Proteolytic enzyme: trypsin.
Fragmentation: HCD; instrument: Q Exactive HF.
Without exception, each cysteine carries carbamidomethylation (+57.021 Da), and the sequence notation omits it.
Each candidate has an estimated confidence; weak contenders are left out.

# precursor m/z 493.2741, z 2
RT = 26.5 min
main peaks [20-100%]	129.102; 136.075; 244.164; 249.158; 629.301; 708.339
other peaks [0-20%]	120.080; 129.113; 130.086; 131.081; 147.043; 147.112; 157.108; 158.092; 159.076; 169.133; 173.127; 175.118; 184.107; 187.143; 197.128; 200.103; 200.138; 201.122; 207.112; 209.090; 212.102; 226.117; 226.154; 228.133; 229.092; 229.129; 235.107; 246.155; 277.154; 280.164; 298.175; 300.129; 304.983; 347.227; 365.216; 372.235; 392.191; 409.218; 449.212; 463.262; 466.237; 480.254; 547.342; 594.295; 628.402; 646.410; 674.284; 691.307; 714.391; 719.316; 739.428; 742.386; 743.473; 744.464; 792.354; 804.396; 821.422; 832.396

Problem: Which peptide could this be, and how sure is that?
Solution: {"RPPDYIPK": 0.90}

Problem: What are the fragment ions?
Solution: 129.102: y1-H2O, 129.113: a1, 130.086: y1-NH3, 136.075: immonium Y, 147.112: y1, 226.154: y2-H2O, 244.164: y2, 249.158: internal-YI-CO, 277.154: internal-YI, 449.212: b4-NH3, 466.237: b4, 629.301: b5, 714.391: a6, 742.386: b6, 821.422: b7-H2O

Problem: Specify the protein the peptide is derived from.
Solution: Afadin (Afdn, Q9QZQ1), residues 346 to 353.

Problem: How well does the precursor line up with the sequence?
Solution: Computed m/z 493.2769, giving -5.7 ppm error.

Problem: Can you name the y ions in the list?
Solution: y1 and y2.